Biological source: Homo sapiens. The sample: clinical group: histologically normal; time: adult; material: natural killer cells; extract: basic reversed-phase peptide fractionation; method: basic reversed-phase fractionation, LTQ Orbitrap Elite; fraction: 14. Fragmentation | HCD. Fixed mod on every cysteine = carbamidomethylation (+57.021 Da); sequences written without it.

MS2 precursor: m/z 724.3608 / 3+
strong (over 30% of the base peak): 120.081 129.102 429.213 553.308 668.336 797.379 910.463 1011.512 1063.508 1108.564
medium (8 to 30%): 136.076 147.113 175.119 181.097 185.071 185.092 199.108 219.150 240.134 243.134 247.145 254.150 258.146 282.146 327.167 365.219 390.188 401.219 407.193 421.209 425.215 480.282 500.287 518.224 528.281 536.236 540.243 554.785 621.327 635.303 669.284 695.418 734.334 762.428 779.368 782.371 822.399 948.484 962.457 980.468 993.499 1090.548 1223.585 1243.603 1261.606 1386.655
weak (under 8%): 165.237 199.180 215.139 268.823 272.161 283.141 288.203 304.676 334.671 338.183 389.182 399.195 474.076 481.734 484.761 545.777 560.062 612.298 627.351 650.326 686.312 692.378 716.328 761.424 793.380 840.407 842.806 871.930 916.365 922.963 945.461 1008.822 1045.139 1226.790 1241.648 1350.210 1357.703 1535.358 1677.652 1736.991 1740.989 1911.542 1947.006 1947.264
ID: (-17.03)-QGIFVEKYDPTIEDSYRK (99%)
Chemical formula: C99H147N23O32
Monoisotopic mass: 2170.0582 Da
Error: +1.1 ppm
Observed mass: 2170.061 Da
Fragment ions: {"y1": 147.113, "y4": 553.308, "y5": 668.336, "y5++": 334.671, "y6": 797.379, "y6++": 399.195, "y7": 910.463, "y8": 1011.512, "y9": 1108.564, "y9++": 554.785, "y10": 1223.585, "y10++": 612.298, "y11": 1386.655, "y13++": 822.399, "y14++": 871.930, "y15++": 945.461, "b3": 282.146, "b4": 429.213, "b5": 528.281, "b8": 948.484, "b9": 1063.508, "b11": 1261.606, "y1-H2O": 129.102, "y5-H2O": 650.326, "y6-H2O": 779.368, "y6-H2O++": 390.188, "y8-H2O": 993.499, "y9-H2O": 1090.548, "y9-H2O++": 545.777, "b11-H2O": 1243.603, "a3": 254.150, "a4": 401.219, "a5": 500.287, "internal PT-H2O": 181.097, "internal PT": 199.108, "internal TI": 215.139, "internal FV-CO": 219.150, "internal EK-H2O": 240.134, "internal IE": 243.134, "internal FV": 247.145, "internal EK": 258.146, "internal KYD": 407.193, "internal EKY": 421.209, "internal EKYD": 536.236, "immonium F": 120.081, "immonium Y": 136.076}